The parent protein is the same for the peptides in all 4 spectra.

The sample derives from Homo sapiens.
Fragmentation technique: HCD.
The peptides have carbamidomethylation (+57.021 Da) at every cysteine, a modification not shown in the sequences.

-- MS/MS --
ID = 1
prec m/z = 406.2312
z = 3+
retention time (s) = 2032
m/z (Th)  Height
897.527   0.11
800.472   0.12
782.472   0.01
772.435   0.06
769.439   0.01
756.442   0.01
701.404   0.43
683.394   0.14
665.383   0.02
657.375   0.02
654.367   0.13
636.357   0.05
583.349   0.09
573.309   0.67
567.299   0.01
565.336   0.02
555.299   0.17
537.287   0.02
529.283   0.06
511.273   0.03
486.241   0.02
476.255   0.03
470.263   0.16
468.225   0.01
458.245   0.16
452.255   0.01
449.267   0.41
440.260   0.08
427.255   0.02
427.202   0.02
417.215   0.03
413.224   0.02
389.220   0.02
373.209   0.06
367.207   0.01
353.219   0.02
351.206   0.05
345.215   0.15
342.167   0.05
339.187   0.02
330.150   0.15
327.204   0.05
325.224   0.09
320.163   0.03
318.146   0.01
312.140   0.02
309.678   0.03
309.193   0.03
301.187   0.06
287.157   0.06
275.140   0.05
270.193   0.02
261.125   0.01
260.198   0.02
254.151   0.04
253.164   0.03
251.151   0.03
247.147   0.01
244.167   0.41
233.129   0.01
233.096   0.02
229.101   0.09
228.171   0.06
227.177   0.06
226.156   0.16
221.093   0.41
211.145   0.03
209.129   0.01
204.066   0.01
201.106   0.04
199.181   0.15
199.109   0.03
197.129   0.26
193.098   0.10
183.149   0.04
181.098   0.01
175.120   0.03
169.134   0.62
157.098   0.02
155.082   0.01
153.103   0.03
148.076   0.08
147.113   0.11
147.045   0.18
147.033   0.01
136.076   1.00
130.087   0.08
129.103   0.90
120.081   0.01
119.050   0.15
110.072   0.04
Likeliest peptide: YGVPVKPMTPK
Confidence: 99%
Explained peaks:
147.113: y1
244.167: y2
345.215: y3
476.255: y4
573.309: y5
287.157: y5++
701.404: y6
351.206: y6++
800.472: y7
897.527: y8
449.267: y8++
221.093: b2
320.163: b3
417.215: b4
129.103: y1-H2O
130.087: y1-NH3
226.156: y2-H2O
327.204: y3-H2O
458.245: y4-H2O
555.299: y5-H2O
683.394: y6-H2O
440.260: y8-H2O++
193.098: a2
389.220: a4
157.098: int GV
169.134: int VP-CO
181.098: int TP-H2O
197.129: int VP
199.109: int TP
201.106: int PM-CO
228.171: int VK
229.101: int PM
233.096: int MT
254.151: int GVP
312.140: int PMT-H2O
325.224: int PVK
330.150: int PMT
353.219: int GVPV
427.202: int PMTP
654.367: int PVKPMT
136.076: imm(Y)

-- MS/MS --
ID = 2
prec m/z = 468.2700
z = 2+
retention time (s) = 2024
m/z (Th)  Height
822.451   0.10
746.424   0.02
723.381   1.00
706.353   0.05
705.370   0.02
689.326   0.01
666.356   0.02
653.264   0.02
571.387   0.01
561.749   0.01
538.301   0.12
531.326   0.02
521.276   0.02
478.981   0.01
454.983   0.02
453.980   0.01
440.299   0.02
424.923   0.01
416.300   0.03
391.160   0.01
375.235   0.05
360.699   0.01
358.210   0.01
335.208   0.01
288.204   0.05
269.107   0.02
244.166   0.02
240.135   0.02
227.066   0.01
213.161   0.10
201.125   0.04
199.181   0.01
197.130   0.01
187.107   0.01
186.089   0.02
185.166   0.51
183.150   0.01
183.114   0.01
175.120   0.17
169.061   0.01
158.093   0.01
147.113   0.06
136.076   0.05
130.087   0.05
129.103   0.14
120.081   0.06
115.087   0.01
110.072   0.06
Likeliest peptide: LVGQYSLR
Confidence: 99%
Explained peaks:
175.120: y1
288.204: y2
375.235: y3
538.301: y4
666.356: y5
723.381: y6
822.451: y7
213.161: b2
158.093: y1-NH3
358.210: y3-NH3
521.276: y4-NH3
705.370: y6-H2O
706.353: y6-NH3
185.166: a2
183.114: int SL-H2O
186.089: int GQ
201.125: int SL
136.076: imm(Y)

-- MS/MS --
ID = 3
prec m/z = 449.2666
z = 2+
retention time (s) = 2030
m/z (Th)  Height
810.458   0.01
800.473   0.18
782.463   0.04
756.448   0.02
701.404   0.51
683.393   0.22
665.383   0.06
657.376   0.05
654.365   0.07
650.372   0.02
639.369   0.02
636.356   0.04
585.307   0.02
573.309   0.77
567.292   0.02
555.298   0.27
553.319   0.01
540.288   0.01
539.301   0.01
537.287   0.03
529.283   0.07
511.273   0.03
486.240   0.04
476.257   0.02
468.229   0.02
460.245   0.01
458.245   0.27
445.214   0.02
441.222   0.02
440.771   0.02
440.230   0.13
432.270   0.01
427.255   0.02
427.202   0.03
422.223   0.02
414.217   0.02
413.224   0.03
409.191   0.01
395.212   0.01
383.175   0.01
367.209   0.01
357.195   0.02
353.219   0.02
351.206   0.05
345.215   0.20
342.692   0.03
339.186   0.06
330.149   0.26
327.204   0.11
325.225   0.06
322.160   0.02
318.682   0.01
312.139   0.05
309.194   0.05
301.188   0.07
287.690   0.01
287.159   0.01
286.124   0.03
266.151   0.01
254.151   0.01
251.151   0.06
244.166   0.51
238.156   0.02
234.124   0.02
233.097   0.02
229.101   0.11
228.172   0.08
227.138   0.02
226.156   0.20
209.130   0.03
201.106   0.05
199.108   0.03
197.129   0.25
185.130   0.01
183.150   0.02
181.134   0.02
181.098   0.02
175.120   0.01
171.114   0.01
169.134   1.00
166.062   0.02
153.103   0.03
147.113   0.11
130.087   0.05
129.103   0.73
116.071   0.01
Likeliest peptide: PVKPMTPK
Confidence: 99%
Explained peaks:
147.113: y1
244.166: y2
345.215: y3
476.257: y4
573.309: y5
287.159: y5++
701.404: y6
351.206: y6++
800.473: y7
197.129: b2
325.225: b3
553.319: b5
654.365: b6
129.103: y1-H2O
130.087: y1-NH3
226.156: y2-H2O
227.138: y2-NH3
327.204: y3-H2O
458.245: y4-H2O
555.298: y5-H2O
683.393: y6-H2O
342.692: y6-NH3++
782.463: y7-H2O
636.356: b6-H2O
318.682: b6-H2O++
367.209: b7-H2O++
169.134: a2
171.114: int TP-CO
181.098: int TP-H2O
199.108: int TP
201.106: int PM-CO
228.172: int VK
229.101: int PM
233.097: int MT
312.139: int PMT-H2O
330.149: int PMT
357.195: int KPM
427.202: int PMTP

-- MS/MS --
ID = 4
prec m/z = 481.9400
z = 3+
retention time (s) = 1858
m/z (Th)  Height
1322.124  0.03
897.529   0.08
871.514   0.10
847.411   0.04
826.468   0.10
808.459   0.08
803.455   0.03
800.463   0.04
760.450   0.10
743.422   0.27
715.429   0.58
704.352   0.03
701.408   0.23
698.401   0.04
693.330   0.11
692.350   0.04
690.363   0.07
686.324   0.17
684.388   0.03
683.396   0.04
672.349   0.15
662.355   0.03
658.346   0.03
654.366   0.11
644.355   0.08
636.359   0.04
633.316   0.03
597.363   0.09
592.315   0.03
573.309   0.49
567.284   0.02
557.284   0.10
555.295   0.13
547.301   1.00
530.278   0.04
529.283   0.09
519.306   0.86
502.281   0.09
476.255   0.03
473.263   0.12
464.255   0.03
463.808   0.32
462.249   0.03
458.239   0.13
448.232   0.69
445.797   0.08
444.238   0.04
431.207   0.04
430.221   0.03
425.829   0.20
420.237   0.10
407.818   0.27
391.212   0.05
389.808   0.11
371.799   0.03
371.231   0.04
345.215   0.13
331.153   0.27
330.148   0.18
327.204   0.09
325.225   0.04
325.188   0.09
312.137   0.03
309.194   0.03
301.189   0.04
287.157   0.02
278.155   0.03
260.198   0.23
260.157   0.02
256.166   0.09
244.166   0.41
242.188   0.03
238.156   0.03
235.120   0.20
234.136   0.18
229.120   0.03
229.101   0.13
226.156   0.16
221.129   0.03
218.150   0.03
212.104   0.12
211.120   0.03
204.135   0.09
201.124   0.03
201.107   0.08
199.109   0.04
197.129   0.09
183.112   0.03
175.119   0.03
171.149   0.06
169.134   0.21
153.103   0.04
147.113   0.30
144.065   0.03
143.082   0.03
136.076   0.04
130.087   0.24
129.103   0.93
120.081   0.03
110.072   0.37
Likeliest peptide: RAYGVPVKPMTPK
Confidence: 90%
Explained peaks:
147.113: y1
244.166: y2
345.215: y3
476.255: y4
573.309: y5
287.157: y5++
701.408: y6
897.529: y8
391.212: b3
448.232: b4
547.301: b5
644.355: b6
743.422: b7
871.514: b8
129.103: y1-H2O
130.087: y1-NH3
226.156: y2-H2O
327.204: y3-H2O
555.295: y5-H2O
278.155: y5-H2O++
683.396: y6-H2O
211.120: b2-NH3
430.221: b4-H2O
431.207: b4-NH3
530.278: b5-NH3
592.315: b11-NH3++
420.237: a4
519.306: a5
715.429: a7
312.137: int PMT-H2O
325.225: int PVK
330.148: int PMT
654.366: int PVKPMT
136.076: imm(Y)

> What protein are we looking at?
Cyclin-dependent kinase 10 (CDK10, Q15131).

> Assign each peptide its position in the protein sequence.
RAYGVPVKPMTPK (186-198), YGVPVKPMTPK (188-198), PVKPMTPK (191-198), LVGQYSLR (271-278).

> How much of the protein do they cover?
The peptides include 21 of the 360 residues of the protein (6%).